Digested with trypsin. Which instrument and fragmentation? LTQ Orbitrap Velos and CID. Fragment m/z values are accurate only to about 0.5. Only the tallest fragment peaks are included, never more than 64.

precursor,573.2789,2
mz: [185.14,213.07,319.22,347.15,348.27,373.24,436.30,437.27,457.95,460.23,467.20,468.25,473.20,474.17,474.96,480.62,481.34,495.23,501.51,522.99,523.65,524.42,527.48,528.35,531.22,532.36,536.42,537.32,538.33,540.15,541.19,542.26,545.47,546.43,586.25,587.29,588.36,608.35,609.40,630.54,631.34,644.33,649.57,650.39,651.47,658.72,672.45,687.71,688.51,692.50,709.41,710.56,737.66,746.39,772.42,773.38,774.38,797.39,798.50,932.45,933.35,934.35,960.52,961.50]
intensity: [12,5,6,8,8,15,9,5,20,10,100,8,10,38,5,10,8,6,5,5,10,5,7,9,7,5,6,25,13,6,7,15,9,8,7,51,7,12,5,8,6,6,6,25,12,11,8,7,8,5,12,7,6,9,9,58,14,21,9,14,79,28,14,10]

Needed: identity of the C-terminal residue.
Residue: arginine (R).

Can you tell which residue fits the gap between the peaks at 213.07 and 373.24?
The spacing comes out at 160.17. That corresponds to cysteine (C) with carbamidomethylation, residue mass 160.03.

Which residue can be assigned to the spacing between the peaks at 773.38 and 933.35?
Difference 159.97, in line with cysteine (C) with carbamidomethylation (residue mass 160.03).

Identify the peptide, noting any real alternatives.
VIC[Carbamidomethyl]WLC[Carbamidomethyl]ER[Label:13C(6)15N(4)] [very strong]

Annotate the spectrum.
y(1) or a(2) 185.14, b(2) 213.07, b(3) 373.24, y(6)++ 467.20, y(3) 474.17, b(4)-H2O 541.19, y(4) 587.29, y(4) M+1 588.36, a(5) 644.33, b(5) 672.45, y(5) 773.38, y(5) M+1 774.38, y(6) 933.35, y(6) M+1 934.35